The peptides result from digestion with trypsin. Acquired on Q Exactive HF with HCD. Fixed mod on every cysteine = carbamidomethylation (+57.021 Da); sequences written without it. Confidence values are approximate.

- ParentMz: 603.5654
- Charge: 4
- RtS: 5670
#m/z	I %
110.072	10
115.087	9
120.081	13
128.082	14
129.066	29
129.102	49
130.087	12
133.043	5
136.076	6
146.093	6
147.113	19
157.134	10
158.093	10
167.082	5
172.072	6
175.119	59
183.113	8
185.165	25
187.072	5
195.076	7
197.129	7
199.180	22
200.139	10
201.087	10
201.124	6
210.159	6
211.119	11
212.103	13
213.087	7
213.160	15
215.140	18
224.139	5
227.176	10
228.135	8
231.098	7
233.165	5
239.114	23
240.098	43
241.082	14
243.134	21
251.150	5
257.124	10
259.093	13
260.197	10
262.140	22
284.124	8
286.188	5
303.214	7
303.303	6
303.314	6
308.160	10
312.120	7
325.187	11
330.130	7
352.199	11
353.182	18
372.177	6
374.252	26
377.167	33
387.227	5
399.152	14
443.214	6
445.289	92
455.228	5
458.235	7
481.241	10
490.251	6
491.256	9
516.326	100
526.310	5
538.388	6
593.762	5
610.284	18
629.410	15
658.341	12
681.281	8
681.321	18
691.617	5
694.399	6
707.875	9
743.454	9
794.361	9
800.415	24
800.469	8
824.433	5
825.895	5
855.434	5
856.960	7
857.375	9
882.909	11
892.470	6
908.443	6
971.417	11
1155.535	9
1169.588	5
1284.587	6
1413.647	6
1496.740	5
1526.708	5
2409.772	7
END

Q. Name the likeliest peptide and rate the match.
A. QQLEEALNAAREEEGNLAAAKR, probability 99%

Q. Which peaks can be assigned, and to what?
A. 175.12 is y1 | 303.21 is y2 | 374.25 is y3 | 445.29 is y4 | 516.33 is y5 | 629.41 is y6 | 743.45 is y7 | 800.47 is y8 | 707.88 is y13(2+) | 800.42 is y15(2+) | 856.96 is y16(2+) | 892.47 is y17(2+) | 257.12 is b2 | 158.09 is y1-17 | 286.19 is y2-17 | 1169.59 is y11-18 | 239.11 is b2-18 | 240.10 is b2-17 | 352.20 is b3-18 | 353.18 is b3-17 | 481.24 is b4-18 | 610.28 is b5-18 | 681.32 is b6-18 | 908.44 is b8-18 | 825.90 is b15-18(2+) | 882.91 is b16-18(2+) | 172.07 is int GN | 187.07 is int EG | 200.14 is int AK | 201.09 is int EA | 215.14 is int LE-28 | 228.14 is int LN | 231.10 is int EE-28 | 241.08 is int EE-18 | 243.13 is int LE | 259.09 is int EE | 312.12 is int EEA-18 | 330.13 is int EEA | 372.18 is int LEE | 443.21 is int LEEA